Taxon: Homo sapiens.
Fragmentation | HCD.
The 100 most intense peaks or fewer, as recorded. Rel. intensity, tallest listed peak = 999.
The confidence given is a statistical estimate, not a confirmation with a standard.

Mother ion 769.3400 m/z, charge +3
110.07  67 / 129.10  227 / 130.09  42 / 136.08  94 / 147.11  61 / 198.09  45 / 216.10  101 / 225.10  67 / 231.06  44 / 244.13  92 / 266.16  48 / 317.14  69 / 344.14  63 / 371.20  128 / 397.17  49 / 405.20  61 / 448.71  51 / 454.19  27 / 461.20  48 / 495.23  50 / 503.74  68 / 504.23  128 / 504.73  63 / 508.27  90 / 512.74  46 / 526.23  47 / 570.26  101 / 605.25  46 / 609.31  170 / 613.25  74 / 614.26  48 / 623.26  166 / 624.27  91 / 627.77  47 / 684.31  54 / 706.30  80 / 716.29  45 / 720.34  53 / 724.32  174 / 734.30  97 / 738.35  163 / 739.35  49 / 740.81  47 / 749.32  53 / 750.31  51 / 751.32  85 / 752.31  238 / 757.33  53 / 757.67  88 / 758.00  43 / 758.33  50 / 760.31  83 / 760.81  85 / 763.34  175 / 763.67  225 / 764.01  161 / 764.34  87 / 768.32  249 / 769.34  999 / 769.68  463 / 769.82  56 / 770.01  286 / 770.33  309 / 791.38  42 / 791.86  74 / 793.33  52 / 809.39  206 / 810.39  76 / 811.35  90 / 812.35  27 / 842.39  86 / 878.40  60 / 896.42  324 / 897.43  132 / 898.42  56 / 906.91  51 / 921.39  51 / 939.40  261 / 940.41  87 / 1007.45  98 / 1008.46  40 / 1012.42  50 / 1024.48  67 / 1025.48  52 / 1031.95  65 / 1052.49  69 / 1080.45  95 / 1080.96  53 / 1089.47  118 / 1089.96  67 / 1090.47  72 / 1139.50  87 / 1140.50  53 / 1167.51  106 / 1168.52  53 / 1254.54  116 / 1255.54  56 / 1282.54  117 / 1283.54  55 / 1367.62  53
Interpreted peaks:
y1: 147.11
y3: 371.20
y4: 508.27
y5: 609.31
y6: 738.35
y7: 809.39
y7²⁺: 405.20
y8: 896.42
y8²⁺: 448.71
y9: 1024.48
y9²⁺: 512.74
y10: 1139.50
y10²⁺: 570.26
y11: 1254.54
y11²⁺: 627.77
y12: 1367.62
y12²⁺: 684.31
y14²⁺: 791.86
y15²⁺: 842.39
y16²⁺: 906.91
y18²⁺: 1031.95
y19²⁺: 1089.47
b2: 244.13
b5: 623.26
b6: 724.32
b7: 811.35
b8: 939.40
b9: 1052.49
b10: 1167.51
b11: 1282.54
b13²⁺: 749.32
b19²⁺: 1080.45
y1-H2O: 129.10
y1-NH3: 130.09
y2-H2O: 266.16
y6-H2O: 720.34
y7-H2O: 791.38
y8-H2O: 878.40
y9-NH3: 1007.45
y9-H2O²⁺: 503.74
y9-NH3²⁺: 504.23
b5-H2O: 605.25
b6-H2O: 706.30
b7-H2O: 793.33
b7-H2O²⁺: 397.17
b8-H2O: 921.39
b8-H2O²⁺: 461.20
b13-NH3²⁺: 740.81
precursor-H2O³⁺: 763.34
int. SQ-H2O: 198.09
int. SQ: 216.10
int. HS: 225.10
int. DD: 231.06
int. TSQ: 317.14
int. LDD: 344.14
imm H: 110.07
imm Y: 136.08
y9-NH3²⁺ 13C: 504.73
b5 13C: 624.27
y6 13C: 739.35
y7 13C: 810.39
b7 13C: 812.35
y8 13C: 897.43
b8 13C: 940.41
y9-NH3 13C: 1008.46
y9 13C: 1025.48
b19²⁺ 13C: 1080.96
y19²⁺ 13C: 1089.96
y19²⁺ 13C2: 1090.47
y10 13C: 1140.50
b10 13C: 1168.52
y11 13C: 1255.54
b11 13C: 1283.54
Potential peptides:
#1 KDSYETSQLDDQSAETHSHK - 99%
Error: -4.9 ppm
Intensity explained: 61%
Backbone bonds with an ion: 17 of 19
Protein match: Osteopontin (SPP1, P10451)
Protein positions: 222-241